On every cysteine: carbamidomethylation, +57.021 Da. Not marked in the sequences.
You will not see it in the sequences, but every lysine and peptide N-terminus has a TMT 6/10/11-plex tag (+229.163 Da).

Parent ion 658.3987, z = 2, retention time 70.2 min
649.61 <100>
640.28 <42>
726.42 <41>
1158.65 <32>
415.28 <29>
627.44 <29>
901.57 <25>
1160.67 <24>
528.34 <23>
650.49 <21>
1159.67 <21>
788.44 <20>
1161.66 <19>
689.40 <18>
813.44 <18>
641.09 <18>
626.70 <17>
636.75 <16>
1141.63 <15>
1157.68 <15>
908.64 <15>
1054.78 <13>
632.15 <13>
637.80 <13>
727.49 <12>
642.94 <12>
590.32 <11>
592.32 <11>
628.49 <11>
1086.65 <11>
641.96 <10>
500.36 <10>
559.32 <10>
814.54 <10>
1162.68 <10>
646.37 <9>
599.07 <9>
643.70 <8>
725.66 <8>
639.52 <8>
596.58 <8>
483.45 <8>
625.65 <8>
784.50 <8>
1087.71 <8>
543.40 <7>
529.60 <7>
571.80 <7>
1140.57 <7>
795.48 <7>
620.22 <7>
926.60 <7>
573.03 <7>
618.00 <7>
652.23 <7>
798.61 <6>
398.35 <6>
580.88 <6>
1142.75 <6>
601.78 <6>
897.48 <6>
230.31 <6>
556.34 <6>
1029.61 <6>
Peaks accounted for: y5 = 590.32 | y6 = 689.40 | y7 = 788.44 | y8 = 901.57 | y9 = 1029.61 | b2 = 415.28 | b3 = 528.34 | b4 = 627.44 | b5 = 726.42 | b6 = 813.44 | b7 = 926.60 | b8 = 1054.78 | b9 = 1141.63 | b2-NH3 = 398.35 | b6-H2O = 795.48 | b7-H2O = 908.64 | a3 = 500.36 | precursor-H2O^2 = 649.61 | b4+i = 628.49 | b5+i = 727.49 | b6+i = 814.54 | b9+i = 1142.75
Assignment: GQIVVSLQSR, almost certain, 99%
PTMs: only the fixed ones
Chemical formula: C54[13C]4H103N16[15N]O17
Calculated mass: 1314.7822 Da
Mass error: +0.5 ppm
Bond coverage: 9 of 9
Protein: E3 ubiquitin-protein ligase SMURF2 (SMURF2, Q9HAU4)
Species: Homo sapiens
Observed mass: 1314.783 Da
Stretches of unproven order: none

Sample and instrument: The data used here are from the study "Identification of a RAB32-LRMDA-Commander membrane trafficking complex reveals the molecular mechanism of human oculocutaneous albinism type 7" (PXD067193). Sampled organism(s): Homo sapiens. The digesting enzyme was trypsin. Fragmentation type: CID. Fragment masses are of low resolution, good to about 0.5 m/z.